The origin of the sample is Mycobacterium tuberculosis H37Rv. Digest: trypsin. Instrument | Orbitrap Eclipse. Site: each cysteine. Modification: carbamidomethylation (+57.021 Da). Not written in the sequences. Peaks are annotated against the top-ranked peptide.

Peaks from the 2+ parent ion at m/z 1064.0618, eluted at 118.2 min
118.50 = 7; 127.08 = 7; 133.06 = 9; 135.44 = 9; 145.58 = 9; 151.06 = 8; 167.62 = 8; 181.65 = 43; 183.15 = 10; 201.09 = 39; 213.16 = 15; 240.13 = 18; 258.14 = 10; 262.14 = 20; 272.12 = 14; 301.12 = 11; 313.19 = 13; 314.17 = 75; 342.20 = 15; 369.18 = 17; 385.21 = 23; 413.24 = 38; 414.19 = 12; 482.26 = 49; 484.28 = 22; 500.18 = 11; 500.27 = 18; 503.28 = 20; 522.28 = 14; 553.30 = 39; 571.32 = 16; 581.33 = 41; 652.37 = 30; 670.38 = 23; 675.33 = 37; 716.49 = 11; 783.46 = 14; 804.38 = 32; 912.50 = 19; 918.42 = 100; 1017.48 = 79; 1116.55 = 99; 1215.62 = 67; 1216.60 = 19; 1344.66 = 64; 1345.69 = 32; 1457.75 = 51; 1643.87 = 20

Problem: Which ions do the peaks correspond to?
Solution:
201.09: b2+
213.16: internal-IV
240.13: internal-VAS-H2O
258.14: internal-VAS
262.14: y2+
301.12: internal-NEG
313.19: internal-VVN
314.17: b3+
342.20: internal-EIV
413.24: b4+
484.28: b5+
503.28: y4+
553.30: b6-H2O+
571.32: b6+
652.37: b7-H2O+
670.38: b7+
675.33: y6+
783.46: b8+
804.38: y7+
912.50: b9+
918.42: y8+
1017.48: y9+
1116.55: y10+
1215.62: y11+
1344.66: y12+
1457.75: y13+

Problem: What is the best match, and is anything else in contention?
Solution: {"AEIVASVLEVVVNEGDQIDK": "99%"}

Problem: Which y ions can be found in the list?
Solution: y2, y4, y6, y7, y8, y9, y10, y11, y12 and y13.